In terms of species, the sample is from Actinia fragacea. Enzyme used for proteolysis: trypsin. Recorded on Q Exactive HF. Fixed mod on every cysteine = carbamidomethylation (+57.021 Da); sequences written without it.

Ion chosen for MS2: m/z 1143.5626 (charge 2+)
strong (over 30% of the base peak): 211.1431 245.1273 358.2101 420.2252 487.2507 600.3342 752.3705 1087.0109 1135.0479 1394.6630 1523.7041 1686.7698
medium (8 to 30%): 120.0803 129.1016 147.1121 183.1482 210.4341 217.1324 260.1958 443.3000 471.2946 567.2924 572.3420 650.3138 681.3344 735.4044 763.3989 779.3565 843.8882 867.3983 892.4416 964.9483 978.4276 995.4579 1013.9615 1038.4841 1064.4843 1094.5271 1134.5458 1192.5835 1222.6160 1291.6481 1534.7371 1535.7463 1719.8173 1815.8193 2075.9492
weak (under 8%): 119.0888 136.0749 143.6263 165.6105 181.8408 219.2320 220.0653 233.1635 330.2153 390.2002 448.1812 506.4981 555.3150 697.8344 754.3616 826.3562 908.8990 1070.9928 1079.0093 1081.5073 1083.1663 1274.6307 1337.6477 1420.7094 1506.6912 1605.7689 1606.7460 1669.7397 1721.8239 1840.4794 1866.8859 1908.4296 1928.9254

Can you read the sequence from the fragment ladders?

A neutral mass of 2285.111 Da follows from the precursor at m/z 1143.5626 with charge 2+.

y ladder (C-terminus first), start = water + proton (19.018):
y1 147.1121: +128.0943 = K
y2 260.1958: +113.0837 = L/I
y3 420.2252: +160.0294 = C(+57.02)
y4 567.2924: +147.0672 = F
y5 681.3344: +114.0420 = N
y6 752.3705: +71.0361 = A
y7 867.3983: +115.0278 = D
y8 995.4579: +128.0596 = Q
y9 1094.5271: +99.0692 = V
y10 1222.6160: +128.0889 = K
y11 1337.6477: +115.0317 = D
y12 1394.6630: +57.0153 = G
y13 1523.7041: +129.0411 = E
y14 1686.7698: +163.0657 = Y
y15 1815.8193: +129.0495 = E
Intact peptide (MH+) less the final y ion: 470.30 = unidentified residues

We read the b series from the N-terminus, starting from a proton (1.007):
b2 211.1431: +210.1358 = perhaps L/I + P (order unknown)
b3 358.2101: +147.0670 = F
b4 471.2946: +113.0845 = L/I
b5 600.3342: +129.0396 = E
b6 763.3989: +163.0647 = Y
b7 892.4416: +129.0427 = E
b9 1064.4843: +172.0427 = perhaps D + G (order unknown)
b10 1192.5835: +128.0992 = K
b11 1291.6481: +99.0646 = V
b13 1534.7371: +243.0890 = perhaps D + Q, or E + N, or G + W (order unknown)
b14 1605.7689: +71.0318 = A
b15 1719.8173: +114.0484 = N
b16 1866.8859: +147.0686 = F
Remainder from the last b ion to MH+ minus water: 401.22 = unidentified residues

Partial sequence: <gap 210.1358>FLEYEGDKVQDANFCLK. Any L could be I.

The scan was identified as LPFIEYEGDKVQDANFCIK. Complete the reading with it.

LP accounts for the 210.1358 gap (calc. 210.137).
The whole peptide comes to 2285.104 Da, against 2285.111 measured.

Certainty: 99%
Peak annotations:
120.0803,imm(F)
129.1016,y1-H2O
136.0749,imm(Y)
147.1121,y1
183.1482,a2
211.1431,b2
217.1324,int PF-CO
245.1273,int PF
260.1958,y2
330.2153,a3
358.2101,b3
390.2002,int FIE
420.2252,y3
443.3000,a4
448.1812,int DANF
471.2946,b4
487.2507,int PFIE
567.2924,y4
572.3420,a5
600.3342,b5
650.3138,int PFIEY
681.3344,y5
697.8344,y12²⁺
735.4044,a6
752.3705,y6
763.3989,b6
779.3565,int PFIEYE
843.8882,y14²⁺
867.3983,y7
892.4416,b7
964.9483,y16²⁺
978.4276,y8-NH3
995.4579,y8
1013.9615,b17²⁺
1038.4841,y17²⁺
1064.4843,b9
1087.0109,y18²⁺
1094.5271,y9
1134.5458,precursor-H2O²⁺
1135.0479,precursor-NH3²⁺
1192.5835,b10
1222.6160,y10
1274.6307,b11-NH3
1291.6481,b11
1337.6477,y11
1394.6630,y12
1506.6912,y13-NH3
1523.7041,y13
1534.7371,b13
1535.7463,b13 M+1
1605.7689,b14
1669.7397,y14-NH3
1686.7698,y14
1719.8173,b15
1815.8193,y15
1866.8859,b16
2075.9492,y17